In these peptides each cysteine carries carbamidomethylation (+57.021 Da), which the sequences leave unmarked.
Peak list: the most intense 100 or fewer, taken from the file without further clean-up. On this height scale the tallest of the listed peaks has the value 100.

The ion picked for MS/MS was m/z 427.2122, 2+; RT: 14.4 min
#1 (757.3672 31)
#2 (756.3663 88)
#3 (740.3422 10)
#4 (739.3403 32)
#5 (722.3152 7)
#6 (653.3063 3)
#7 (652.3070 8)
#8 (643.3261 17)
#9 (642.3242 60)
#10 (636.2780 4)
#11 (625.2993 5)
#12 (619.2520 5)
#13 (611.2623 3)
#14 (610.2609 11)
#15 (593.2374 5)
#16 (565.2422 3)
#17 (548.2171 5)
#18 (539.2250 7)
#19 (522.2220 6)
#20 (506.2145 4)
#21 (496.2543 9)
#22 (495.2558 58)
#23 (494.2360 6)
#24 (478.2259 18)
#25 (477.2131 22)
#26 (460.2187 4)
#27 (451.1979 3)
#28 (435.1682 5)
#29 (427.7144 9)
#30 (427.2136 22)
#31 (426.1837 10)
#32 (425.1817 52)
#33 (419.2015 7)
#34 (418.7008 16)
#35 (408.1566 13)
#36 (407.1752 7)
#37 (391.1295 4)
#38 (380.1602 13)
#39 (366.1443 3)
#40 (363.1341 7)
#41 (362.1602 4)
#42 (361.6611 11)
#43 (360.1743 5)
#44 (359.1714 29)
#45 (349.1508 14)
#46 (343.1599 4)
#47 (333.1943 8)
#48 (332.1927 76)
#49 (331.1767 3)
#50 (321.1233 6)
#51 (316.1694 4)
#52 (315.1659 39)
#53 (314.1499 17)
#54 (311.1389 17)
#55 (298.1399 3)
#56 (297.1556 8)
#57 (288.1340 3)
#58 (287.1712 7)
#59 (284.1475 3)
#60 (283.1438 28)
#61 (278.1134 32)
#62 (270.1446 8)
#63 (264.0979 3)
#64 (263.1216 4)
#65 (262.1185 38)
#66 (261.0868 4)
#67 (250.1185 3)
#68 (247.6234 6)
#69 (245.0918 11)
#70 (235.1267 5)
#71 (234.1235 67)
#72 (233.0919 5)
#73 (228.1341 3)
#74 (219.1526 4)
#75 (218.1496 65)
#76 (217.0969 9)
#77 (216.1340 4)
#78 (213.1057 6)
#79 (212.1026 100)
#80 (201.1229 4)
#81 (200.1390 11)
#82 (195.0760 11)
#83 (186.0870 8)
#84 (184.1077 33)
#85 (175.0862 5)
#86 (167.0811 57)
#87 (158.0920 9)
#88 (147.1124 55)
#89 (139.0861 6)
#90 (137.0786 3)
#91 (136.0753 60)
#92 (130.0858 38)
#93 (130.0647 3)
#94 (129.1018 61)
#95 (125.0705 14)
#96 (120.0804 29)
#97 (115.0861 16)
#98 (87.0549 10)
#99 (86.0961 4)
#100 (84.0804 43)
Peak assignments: imm(K-NH3) at 84.0804, imm(N) at 87.0549, imm(F) at 120.0804, y1-H2O at 129.1018, y1-NH3 at 130.0858, imm(Y) at 136.0753, imm(Y) isotope at 137.0786, y1 at 147.1124, internal NA-CO at 158.0920, a2 at 184.1077, internal NA at 186.0870, b2-NH3 at 195.0760, y2-H2O at 200.1390, y2-NH3 at 201.1229, b2 at 212.1026, b2 isotope at 213.1057, y2 at 218.1496, y2 isotope at 219.1526, internal NF-CO at 234.1235, internal NF-CO isotope at 235.1267, internal YN-CO at 250.1185, internal NF at 262.1185, internal NF isotope at 263.1216, internal YN at 278.1134, internal FY-CO at 283.1438, internal FY-CO isotope at 284.1475, internal FY at 311.1389, y3-NH3 at 315.1659, y3-NH3 isotope at 316.1694, a3 at 331.1767, y3 at 332.1927, y3 isotope at 333.1943, internal YNA at 349.1508, b3 at 359.1714, b3 isotope at 360.1743, precursor-NH3²⁺ at 418.7008, precursor-NH3²⁺ isotope at 419.2015, internal NFY at 425.1817, internal NFY isotope at 426.1837, precursor²⁺ at 427.2136, precursor²⁺ isotope at 427.7144, y4-NH3 at 478.2259, y4 at 495.2558, y4 isotope at 496.2543, internal NFYN at 539.2250, b5-NH3 at 619.2520, y5-NH3 at 625.2993, b5 at 636.2780, y5 at 642.3242, y5 isotope at 643.3261, y6-NH3 at 739.3403, y6-NH3 isotope at 740.3422, y6 at 756.3663, y6 isotope at 757.3672
Peptide call: PNFYNAK [very strong]
PTMs: none | Intensity explained: 79% | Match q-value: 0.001 | Measured neutral mass: 852.410 Da

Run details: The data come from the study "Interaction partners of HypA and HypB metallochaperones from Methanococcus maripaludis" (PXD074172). The sample was obtained from Methanococcus maripaludis. Sample details: material: Strep-Tactin affinity-purified protein complexes. The digest was prepared with trypsin. MS/MS acquired on Orbitrap Fusion Lumos.